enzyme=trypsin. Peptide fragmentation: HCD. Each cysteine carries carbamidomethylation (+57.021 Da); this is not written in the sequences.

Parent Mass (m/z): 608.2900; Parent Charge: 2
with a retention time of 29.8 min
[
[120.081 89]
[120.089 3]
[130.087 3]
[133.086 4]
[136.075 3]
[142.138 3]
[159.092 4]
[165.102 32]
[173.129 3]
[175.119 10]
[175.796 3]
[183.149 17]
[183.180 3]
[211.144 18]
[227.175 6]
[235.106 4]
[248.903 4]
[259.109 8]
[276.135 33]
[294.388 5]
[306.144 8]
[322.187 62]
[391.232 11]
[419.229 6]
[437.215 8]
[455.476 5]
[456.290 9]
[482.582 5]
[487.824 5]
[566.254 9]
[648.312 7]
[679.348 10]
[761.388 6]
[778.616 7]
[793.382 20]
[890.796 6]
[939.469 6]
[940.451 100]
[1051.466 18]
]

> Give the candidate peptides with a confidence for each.
FQFNLQ[+0.9840]DFR
Probability: 0.90

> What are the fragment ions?
120.081: imm. F, 175.119: y1, 259.109: b2-NH3, 276.135: b2, 322.187: y2, 437.215: y3, 566.254: y4, 679.348: y5, 793.382: y6, 940.451: y7

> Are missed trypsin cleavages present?
No, none.

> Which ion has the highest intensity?
The peak at m/z 940.451 is y7: the last 7 residues (FNLQDFR), charge 1+.

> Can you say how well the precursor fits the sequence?
The theoretical m/z is 608.2933, which gives an error of -5.4 ppm.